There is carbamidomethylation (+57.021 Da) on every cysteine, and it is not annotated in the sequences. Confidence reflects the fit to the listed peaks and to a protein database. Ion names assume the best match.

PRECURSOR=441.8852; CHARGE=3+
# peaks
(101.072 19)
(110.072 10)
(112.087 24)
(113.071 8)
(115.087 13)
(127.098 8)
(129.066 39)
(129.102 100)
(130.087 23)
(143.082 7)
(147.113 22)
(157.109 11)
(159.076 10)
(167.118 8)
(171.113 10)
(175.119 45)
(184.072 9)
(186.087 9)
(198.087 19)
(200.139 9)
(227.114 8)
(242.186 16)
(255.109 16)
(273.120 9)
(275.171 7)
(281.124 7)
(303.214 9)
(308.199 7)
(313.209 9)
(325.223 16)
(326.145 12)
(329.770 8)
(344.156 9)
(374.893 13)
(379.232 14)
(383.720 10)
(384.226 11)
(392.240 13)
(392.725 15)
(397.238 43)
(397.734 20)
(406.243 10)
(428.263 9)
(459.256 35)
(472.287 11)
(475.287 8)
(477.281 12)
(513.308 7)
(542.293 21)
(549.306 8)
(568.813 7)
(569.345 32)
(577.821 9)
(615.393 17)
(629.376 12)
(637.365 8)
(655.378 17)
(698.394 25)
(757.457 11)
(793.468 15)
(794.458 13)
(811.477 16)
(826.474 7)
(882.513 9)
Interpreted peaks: none
Proposed sequence: unknown
Precursor neutral mass: 1322.634 Da

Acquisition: The sample is from Homo sapiens. The measurements were made on Q Exactive HF.